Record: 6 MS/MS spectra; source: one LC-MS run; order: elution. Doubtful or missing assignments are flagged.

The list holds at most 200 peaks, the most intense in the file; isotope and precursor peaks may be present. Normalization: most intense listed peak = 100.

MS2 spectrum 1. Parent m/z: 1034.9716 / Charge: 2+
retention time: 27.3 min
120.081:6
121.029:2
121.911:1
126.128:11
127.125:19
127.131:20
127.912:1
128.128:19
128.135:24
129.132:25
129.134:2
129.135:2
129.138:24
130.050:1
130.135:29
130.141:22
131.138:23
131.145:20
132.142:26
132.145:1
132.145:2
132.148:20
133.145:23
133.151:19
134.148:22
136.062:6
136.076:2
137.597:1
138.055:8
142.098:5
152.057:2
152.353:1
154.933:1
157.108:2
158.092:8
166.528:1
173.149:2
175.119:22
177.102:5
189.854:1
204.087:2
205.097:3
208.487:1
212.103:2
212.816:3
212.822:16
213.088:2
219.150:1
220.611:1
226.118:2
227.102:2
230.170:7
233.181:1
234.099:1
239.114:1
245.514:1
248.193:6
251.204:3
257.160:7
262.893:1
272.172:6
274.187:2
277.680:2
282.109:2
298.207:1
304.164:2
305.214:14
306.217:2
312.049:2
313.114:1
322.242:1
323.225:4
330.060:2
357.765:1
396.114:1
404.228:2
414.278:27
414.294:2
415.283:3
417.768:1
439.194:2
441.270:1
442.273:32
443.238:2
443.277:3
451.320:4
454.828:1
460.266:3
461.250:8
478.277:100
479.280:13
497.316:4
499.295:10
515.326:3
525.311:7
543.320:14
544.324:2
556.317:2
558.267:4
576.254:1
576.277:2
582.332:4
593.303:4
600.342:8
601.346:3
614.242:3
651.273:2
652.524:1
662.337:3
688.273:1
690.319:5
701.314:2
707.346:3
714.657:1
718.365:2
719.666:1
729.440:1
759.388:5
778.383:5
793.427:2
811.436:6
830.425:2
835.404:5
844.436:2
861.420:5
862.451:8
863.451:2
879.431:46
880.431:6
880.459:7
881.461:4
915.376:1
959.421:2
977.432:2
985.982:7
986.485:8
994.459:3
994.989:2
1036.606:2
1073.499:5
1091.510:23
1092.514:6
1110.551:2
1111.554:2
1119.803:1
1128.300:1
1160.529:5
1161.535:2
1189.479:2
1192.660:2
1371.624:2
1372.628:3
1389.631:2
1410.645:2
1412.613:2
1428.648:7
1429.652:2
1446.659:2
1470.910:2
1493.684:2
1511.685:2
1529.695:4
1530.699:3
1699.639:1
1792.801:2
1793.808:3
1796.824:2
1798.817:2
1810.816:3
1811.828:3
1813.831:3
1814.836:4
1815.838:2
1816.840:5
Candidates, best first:
1) (+304.21)-HTGPNS(+79.97)PDTANDGFVR - very strong
Mods: a TMTpro tag on the N-terminus and phosphorylation on S6
Mass error: -2.4 ppm
Neutral mass: 2067.929 Da
Assignments:
mz,ion
120.081,Imm-F
126.128,reporter ion
127.125,reporter ion
127.131,reporter ion
128.128,reporter ion
128.135,reporter ion
129.132,reporter ion
129.134,reporter ion
129.135,reporter ion
129.138,reporter ion
130.135,reporter ion
130.141,reporter ion
131.138,reporter ion
131.145,reporter ion
132.142,reporter ion
132.145,reporter ion
132.145,reporter ion
132.148,reporter ion
133.145,reporter ion
133.151,reporter ion
134.148,reporter ion
157.108,y1-H2O
158.092,y1-NH3
175.119,y1
177.102,internal-GF-CO
205.097,internal-GF
212.103,internal-PN
213.088,internal-PD
257.160,y2-NH3
274.187,y2
304.164,internal-GFV
305.214,cleaved tag
306.217,cleaved tag+i
404.228,y3-NH3
414.278,a1
415.283,a1+i
442.273,b1
443.277,b1+i
460.266,y4-H2O
461.250,y4-NH3
478.277,y4
479.280,y4+i
515.326,a2
525.311,b2-H2O
543.320,b2
544.324,b2+i
576.277,y5-NH3
582.332,b3-H2O
593.303,y5
600.342,b3
601.346,b3+i
614.242,internal-PDTAND
690.319,y6-NH3
707.346,y6
778.383,y7
793.427,b5-H2O
811.436,b5
861.420,y8-H2O
879.431,y8
880.431,y8+i
880.459,b6-H3PO4
881.461,b6-H3PO4+i
977.432,y9-NH3
985.982,prec-H3PO4^2
986.485,prec-H3PO4^2+i
994.459,y9
1073.499,y10-H2O
1091.510,y10
1092.514,y10+i
1160.529,y11-H3PO4
1161.535,y11-H3PO4+i
1371.624,y13-H3PO4
1372.628,y13-H3PO4+i
1428.648,y14-H3PO4
1429.652,y14-H3PO4+i
1493.684,b12-H3PO4
1529.695,y15-H3PO4
1530.699,y15-H3PO4+i

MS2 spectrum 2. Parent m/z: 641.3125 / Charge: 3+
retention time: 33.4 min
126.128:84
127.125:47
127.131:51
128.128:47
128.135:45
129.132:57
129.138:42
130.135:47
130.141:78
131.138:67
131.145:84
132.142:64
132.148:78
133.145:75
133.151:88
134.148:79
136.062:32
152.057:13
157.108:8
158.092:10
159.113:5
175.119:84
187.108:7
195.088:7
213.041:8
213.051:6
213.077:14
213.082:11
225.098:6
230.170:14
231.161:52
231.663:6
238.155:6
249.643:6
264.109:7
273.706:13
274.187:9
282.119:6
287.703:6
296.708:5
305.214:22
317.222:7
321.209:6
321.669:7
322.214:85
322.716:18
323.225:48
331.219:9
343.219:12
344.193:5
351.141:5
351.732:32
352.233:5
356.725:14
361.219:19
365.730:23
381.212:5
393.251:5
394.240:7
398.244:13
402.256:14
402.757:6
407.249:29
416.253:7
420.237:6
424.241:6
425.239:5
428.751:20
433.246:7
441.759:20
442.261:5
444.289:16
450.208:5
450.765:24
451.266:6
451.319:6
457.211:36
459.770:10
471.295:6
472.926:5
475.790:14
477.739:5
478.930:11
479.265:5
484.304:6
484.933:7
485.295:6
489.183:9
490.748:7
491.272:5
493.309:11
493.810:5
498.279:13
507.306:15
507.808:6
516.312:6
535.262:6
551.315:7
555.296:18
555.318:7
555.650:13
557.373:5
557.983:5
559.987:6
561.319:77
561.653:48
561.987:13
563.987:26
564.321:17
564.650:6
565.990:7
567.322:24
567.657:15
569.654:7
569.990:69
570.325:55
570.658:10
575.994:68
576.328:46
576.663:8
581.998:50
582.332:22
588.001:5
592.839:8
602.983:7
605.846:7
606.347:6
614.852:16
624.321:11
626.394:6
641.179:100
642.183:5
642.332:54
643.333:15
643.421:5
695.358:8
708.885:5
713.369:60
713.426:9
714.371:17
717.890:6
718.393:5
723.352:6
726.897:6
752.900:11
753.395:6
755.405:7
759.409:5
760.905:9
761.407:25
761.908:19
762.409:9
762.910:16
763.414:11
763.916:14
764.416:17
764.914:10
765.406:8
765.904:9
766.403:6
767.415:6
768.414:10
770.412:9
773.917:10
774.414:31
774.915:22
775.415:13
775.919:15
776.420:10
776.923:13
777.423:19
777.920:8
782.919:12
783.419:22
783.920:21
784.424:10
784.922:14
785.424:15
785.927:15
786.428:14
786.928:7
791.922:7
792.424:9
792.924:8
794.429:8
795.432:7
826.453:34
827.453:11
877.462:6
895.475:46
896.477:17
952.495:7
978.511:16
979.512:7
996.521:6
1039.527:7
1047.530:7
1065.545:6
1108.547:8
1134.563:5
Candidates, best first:
1) (+304.21)-RLS(+79.97)STS(+79.97)LASGHSVR - weak
2) (+304.21)-RLS(+79.97)STSLAS(+79.97)GHSVR - very weak
3) (+304.21)-RLSS(+79.97)TS(+79.97)LASGHSVR - very weak
The doubt is over which residue is modified.
Neutral mass: 1920.916 Da
Assignments, assuming the first:
mz,ion
126.128,reporter ion
127.125,reporter ion
127.131,reporter ion
128.128,reporter ion
128.135,reporter ion
129.132,reporter ion
129.138,reporter ion
130.135,reporter ion
130.141,reporter ion
131.138,reporter ion
131.145,reporter ion
132.142,reporter ion
132.148,reporter ion
133.145,reporter ion
133.151,reporter ion
134.148,reporter ion
157.108,y1-H2O
158.092,y1-NH3
175.119,y1
231.161,b1^2
231.663,b1^2+i
249.643,y4^2
264.109,internal-SGH-H2O
274.187,y2
282.119,internal-SGH
287.703,b2^2
305.214,cleaved tag
321.669,y6^2
322.214,b3-H3PO4^2
322.716,b3-H3PO4^2+i
344.193,y3-NH3
361.219,y3
365.730,b4-H3PO4^2
416.253,b5-H3PO4^2
498.279,y4
555.296,y5
557.373,b2-NH3
624.321,y6-H2O
643.421,b3-H3PO4
695.358,y7-H2O
713.369,y7
714.371,y7+i
826.453,y8
827.453,y8+i
895.475,y9-H3PO4
896.477,y9-H3PO4+i
996.521,y10-H3PO4

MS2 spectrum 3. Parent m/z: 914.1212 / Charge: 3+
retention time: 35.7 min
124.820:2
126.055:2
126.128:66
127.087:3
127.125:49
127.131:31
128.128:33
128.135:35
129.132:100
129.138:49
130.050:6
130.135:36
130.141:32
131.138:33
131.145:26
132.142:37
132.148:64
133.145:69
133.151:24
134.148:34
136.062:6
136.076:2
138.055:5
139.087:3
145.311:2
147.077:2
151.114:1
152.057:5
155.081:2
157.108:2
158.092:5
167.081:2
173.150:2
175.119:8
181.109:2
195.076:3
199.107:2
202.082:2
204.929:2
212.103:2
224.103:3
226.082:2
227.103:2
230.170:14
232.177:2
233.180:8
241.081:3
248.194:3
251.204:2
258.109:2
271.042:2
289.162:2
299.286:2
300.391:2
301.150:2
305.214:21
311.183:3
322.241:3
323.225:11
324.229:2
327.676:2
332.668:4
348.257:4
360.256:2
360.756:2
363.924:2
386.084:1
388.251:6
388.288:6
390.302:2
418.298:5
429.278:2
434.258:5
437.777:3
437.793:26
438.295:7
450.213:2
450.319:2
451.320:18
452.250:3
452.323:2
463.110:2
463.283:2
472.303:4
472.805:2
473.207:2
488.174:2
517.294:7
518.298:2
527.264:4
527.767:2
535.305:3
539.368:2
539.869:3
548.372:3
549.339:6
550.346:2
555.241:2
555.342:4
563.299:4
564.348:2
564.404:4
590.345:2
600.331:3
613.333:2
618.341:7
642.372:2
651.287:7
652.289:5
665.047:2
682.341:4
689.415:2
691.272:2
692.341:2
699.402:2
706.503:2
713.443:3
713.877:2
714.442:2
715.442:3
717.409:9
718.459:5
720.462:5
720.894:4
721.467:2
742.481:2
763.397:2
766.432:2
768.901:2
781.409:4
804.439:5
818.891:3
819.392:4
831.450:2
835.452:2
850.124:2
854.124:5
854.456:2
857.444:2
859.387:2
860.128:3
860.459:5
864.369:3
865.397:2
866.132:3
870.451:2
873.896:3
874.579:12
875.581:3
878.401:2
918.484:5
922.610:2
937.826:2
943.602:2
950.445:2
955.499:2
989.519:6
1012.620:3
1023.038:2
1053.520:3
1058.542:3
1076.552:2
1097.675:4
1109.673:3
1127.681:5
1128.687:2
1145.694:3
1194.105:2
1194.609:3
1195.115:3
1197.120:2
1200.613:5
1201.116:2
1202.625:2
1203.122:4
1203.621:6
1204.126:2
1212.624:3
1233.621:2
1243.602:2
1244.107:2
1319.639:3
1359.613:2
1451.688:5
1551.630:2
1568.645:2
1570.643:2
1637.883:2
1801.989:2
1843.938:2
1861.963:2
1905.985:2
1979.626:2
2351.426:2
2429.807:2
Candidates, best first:
1) (+304.21)-M(+15.99)ETVSNASSSSNPSS(+79.97)PGRIK(+304.21) - very strong
Mods: a TMTpro tag on the N-terminus, oxidation on M1, phosphorylation on S15 and a TMTpro tag on K20
Mass error: +0.8 ppm
Neutral mass: 2739.342 Da
Assignments:
mz,ion
126.128,reporter ion
127.125,reporter ion
127.131,reporter ion
128.128,reporter ion
128.135,reporter ion
129.132,reporter ion
129.138,reporter ion
130.135,reporter ion
130.141,reporter ion
131.138,reporter ion
131.145,reporter ion
132.142,reporter ion
132.148,reporter ion
133.145,reporter ion
133.151,reporter ion
134.148,reporter ion
301.150,internal-VSN
305.214,cleaved tag
311.183,internal-PGR
360.756,y3^2
429.278,y5-NH3^2
437.793,y5^2
438.295,y5^2+i
451.320,y1
452.250,b1
452.323,y1+i
472.303,y6-H3PO4^2
472.805,y6-H3PO4^2+i
517.294,b2-CH4SO
518.298,b2-CH4SO+i
564.348,y8-H3PO4^2
564.404,y2
613.333,y8^2
618.341,b3-CH4SO
682.341,b3
713.877,y10^2
717.409,b4-CH4SO
763.397,b4-H2O
781.409,b4
804.439,b5-CH4SO
874.579,y5
875.581,y5+i
918.484,b6-CH4SO
943.602,y6-H3PO4
989.519,b7-CH4SO
1053.520,b7
1076.552,b8-CH4SO
1127.681,y8-H3PO4
1128.687,y8-H3PO4+i
1451.688,b12-CH4SO
1861.963,y16-H3PO4

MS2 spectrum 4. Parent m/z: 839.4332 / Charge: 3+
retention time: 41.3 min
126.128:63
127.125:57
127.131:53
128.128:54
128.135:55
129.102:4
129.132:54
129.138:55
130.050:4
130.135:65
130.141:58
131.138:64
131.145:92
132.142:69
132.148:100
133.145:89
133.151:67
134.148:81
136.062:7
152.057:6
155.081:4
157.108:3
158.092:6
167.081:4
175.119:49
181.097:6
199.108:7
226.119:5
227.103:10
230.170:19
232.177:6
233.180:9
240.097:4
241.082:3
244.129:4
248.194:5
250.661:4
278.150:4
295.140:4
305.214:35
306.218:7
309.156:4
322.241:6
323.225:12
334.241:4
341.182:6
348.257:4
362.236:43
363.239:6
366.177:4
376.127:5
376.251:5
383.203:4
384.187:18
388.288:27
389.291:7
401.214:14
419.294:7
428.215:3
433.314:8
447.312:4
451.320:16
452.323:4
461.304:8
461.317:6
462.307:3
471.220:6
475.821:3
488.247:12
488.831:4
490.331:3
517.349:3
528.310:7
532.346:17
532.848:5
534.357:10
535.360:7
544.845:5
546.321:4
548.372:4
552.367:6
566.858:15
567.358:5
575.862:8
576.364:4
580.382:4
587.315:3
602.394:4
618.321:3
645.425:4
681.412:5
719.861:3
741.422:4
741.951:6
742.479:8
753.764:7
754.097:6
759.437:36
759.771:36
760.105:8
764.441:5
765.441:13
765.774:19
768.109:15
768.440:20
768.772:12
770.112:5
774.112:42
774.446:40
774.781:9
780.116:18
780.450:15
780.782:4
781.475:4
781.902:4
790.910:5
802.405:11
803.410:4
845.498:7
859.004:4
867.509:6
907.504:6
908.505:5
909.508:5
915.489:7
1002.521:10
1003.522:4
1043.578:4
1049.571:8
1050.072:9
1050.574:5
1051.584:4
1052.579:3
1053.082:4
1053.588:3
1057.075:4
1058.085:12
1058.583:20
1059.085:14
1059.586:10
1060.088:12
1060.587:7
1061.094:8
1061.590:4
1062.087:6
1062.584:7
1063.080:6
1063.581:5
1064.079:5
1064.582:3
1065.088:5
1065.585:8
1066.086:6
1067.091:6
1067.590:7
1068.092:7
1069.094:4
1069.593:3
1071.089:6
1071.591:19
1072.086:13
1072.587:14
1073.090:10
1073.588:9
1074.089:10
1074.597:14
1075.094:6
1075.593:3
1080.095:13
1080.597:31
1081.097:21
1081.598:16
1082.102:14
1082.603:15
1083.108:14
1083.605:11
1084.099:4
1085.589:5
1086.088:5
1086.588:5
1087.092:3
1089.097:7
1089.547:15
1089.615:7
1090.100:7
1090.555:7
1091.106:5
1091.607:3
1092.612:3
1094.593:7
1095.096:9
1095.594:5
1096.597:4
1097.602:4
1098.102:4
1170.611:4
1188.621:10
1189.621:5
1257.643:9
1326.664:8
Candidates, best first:
1) (+304.21)-RK(+304.21)T(+79.97)SS(+79.97)VSSISQVSPER - very weak
2) (+304.21)-RK(+304.21)T(+79.97)SSVS(+79.97)SISQVSPER - very weak
3) (+304.21)-RK(+304.21)TS(+79.97)SVS(+79.97)SISQVSPER - very weak
4) (+304.21)-RK(+304.21)TS(+79.97)S(+79.97)VSSISQVSPER - very weak
The doubt is over which residue is modified.
Neutral mass: 2515.278 Da
Assignments, assuming the first:
mz,ion
126.128,reporter ion
127.125,reporter ion
127.131,reporter ion
128.128,reporter ion
128.135,reporter ion
129.132,reporter ion
129.138,reporter ion
130.135,reporter ion
130.141,reporter ion
131.138,reporter ion
131.145,reporter ion
132.142,reporter ion
132.148,reporter ion
133.145,reporter ion
133.151,reporter ion
134.148,reporter ion
157.108,y1-H2O
158.092,y1-NH3
175.119,y1
305.214,cleaved tag
306.218,cleaved tag+i
383.203,y3-H2O
384.187,y3-NH3
401.214,y3
447.312,b2^2
461.317,b1
471.220,y4-NH3
488.247,y4
488.831,b3-H3PO4^2
532.346,b4-H3PO4^2
532.848,b4-H3PO4^2+i
587.315,y5
802.405,y7
803.410,y7+i
915.489,y8
1002.521,y9
1003.522,y9+i
1058.085,b14-H3PO4^2
1058.583,b14-H3PO4^2+i
1059.085,b14-H3PO4^2+2i
1059.586,b14-H3PO4^2+3i
1089.547,y10
1090.555,y10+i
1170.611,y11-H2O
1188.621,y11
1189.621,y11+i
1257.643,y12-H3PO4

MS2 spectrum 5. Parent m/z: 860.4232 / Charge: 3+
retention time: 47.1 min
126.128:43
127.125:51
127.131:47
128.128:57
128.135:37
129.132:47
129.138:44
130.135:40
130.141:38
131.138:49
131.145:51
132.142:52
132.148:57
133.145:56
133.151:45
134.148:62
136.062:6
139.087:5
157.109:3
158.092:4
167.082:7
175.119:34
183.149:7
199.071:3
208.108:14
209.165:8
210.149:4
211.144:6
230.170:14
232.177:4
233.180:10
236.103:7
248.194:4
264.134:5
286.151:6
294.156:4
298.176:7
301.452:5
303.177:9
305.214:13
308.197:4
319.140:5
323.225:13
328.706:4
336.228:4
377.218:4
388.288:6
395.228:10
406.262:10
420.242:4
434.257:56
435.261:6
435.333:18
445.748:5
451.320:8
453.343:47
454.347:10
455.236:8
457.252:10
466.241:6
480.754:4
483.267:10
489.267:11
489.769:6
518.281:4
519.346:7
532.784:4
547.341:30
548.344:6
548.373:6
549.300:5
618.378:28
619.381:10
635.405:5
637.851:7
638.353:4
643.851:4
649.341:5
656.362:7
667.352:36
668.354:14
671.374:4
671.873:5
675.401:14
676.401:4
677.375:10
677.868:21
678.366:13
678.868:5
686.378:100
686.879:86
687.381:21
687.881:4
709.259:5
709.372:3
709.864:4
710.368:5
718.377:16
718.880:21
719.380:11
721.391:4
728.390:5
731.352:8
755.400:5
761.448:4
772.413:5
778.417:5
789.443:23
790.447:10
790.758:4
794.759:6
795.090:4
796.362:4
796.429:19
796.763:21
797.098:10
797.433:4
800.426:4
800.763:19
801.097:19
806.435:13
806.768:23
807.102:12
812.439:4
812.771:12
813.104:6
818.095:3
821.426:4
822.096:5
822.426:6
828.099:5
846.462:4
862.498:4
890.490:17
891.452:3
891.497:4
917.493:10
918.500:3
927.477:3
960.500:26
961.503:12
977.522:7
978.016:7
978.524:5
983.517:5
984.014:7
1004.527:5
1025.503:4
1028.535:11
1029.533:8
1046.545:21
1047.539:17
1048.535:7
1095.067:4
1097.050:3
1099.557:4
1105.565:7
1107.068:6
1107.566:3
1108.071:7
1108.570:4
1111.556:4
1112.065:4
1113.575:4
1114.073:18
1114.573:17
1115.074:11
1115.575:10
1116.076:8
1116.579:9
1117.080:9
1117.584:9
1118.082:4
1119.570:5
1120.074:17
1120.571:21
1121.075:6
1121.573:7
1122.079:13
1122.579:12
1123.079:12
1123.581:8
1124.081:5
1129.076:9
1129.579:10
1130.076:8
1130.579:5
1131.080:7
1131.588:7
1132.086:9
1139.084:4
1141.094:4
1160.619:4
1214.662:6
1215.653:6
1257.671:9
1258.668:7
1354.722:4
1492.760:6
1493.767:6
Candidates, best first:
1) (+304.21)-ELAGNTSS(+79.97)PPLSPGRPSPM(+15.99)QR - strong
Mods: a TMTpro tag on the N-terminus, phosphorylation on S8 and oxidation on M19
Mass error: -2.2 ppm
Neutral mass: 2578.248 Da
Assignments:
mz,ion
126.128,reporter ion
127.125,reporter ion
127.131,reporter ion
128.128,reporter ion
128.135,reporter ion
129.132,reporter ion
129.138,reporter ion
130.135,reporter ion
130.141,reporter ion
131.138,reporter ion
131.145,reporter ion
132.142,reporter ion
132.148,reporter ion
133.145,reporter ion
133.151,reporter ion
134.148,reporter ion
157.109,y1-H2O
158.092,y1-NH3
175.119,y1
286.151,y2-NH3
298.176,internal-PLS
303.177,y2
305.214,cleaved tag
308.197,internal-PPL
395.228,internal-PPLS
406.262,a1
434.257,b1
435.261,b1+i
483.267,y4-CH4SO
519.346,a2
547.341,b2
548.344,b2+i
549.300,internal-PPLSPG
618.378,b3
619.381,b3+i
667.352,y6-CH4SO
668.354,y6-CH4SO+i
675.401,b4
676.401,b4+i
686.378,y13-CH4SO^2
686.879,y13-CH4SO^2+i
687.381,y13-CH4SO^2+2i
687.881,y13-CH4SO^2+3i
709.372,y13-H2O^2
709.864,y13-NH3^2
710.368,y13-NH3^2+i
718.377,y13^2
718.880,y13^2+i
719.380,y13^2+2i
731.352,y6
761.448,a5
772.413,b5-NH3
789.443,b5
790.447,b5+i
862.498,a6
890.490,b6
891.497,b6+i
960.500,b7-NH3
961.503,b7-NH3+i
977.522,b7
978.524,b7+i
1046.545,b8-H3PO4

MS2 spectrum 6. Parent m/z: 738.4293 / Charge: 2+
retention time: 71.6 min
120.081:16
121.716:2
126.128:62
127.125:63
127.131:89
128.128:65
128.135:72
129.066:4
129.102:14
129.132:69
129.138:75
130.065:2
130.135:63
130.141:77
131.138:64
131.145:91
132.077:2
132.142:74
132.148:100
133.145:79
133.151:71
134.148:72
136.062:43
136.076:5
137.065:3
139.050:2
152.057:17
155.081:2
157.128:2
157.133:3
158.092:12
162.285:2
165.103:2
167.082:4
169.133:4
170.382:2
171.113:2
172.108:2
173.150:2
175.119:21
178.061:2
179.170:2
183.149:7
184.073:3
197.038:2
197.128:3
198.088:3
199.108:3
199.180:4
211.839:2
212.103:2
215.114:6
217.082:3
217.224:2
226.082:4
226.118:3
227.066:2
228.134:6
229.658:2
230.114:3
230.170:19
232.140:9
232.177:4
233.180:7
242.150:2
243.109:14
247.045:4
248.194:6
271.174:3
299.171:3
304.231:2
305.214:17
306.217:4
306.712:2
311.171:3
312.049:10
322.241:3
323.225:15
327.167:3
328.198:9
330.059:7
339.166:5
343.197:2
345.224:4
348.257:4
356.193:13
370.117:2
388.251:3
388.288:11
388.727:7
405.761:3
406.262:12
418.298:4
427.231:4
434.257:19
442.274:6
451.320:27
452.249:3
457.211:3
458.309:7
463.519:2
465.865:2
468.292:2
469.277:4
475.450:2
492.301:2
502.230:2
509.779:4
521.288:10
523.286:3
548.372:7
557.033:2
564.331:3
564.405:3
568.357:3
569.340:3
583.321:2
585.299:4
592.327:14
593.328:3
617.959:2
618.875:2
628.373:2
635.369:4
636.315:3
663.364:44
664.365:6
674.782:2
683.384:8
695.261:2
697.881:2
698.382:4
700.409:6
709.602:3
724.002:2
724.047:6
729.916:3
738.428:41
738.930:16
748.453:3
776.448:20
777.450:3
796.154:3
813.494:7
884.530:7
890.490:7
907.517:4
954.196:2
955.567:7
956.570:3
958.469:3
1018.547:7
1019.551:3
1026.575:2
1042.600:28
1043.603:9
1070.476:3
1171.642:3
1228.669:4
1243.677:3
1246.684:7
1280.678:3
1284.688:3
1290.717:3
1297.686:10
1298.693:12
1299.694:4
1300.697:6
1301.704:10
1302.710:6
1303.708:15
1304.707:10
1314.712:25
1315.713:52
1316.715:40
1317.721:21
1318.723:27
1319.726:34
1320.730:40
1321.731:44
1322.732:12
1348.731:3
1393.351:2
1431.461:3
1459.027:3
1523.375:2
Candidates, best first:
1) (+304.21)-ESAAINQILGR - very strong
Mods: a TMTpro tag on the N-terminus
Mass error: +0.8 ppm
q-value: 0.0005
Neutral mass: 1474.844 Da
Assignments:
mz,ion
126.128,reporter ion
127.125,reporter ion
127.131,reporter ion
128.128,reporter ion
128.135,reporter ion
129.132,reporter ion
129.138,reporter ion
130.135,reporter ion
130.141,reporter ion
131.138,reporter ion
131.145,reporter ion
132.142,reporter ion
132.148,reporter ion
133.145,reporter ion
133.151,reporter ion
134.148,reporter ion
158.092,y1-NH3
175.119,y1
212.103,internal-SAA-H2O
215.114,y2-NH3
230.114,internal-SAA
232.140,y2
299.171,internal-AIN
305.214,cleaved tag
306.217,cleaved tag+i
328.198,y3-NH3
343.197,internal-SAAI
345.224,y3
356.193,internal-INQ
406.262,a1
427.231,internal-AINQ
434.257,b1
458.309,y4
469.277,internal-INQI
521.288,b2
564.331,a3
569.340,y5-NH3
592.327,b3
593.328,b3+i
635.369,a4
663.364,b4
664.365,b4+i
683.384,y6-NH3
700.409,y6
729.916,prec-NH3^2
738.428,prec^2
738.930,prec^2+i
748.453,a5
776.448,b5
777.450,b5+i
813.494,y7
884.530,y8
890.490,b6
955.567,y9
956.570,y9+i
1018.547,b7
1019.551,b7+i
1042.600,y10
1043.603,y10+i

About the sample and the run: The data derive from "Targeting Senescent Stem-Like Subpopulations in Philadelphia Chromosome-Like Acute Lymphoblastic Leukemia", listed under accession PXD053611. Derived from Mus musculus. The study looks for mechanisms of therapeutic escape in CRLF2-rearranged Ph-like acute lymphoblastic leukemia patient-derived xenografts treated in vivo with the JAK inhibitor ruxolitinib. Leukemia cells harvested at five treatment timepoints from two xenograft models were combined in one TMT16 phosphoproteomics pool. The pool was fractionated, and each run is one fraction. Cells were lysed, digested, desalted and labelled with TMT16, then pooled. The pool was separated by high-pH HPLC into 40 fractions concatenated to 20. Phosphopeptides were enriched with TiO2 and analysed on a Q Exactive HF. Protease for the digest: trypsin. Acquired on Q Exactive HF with HCD.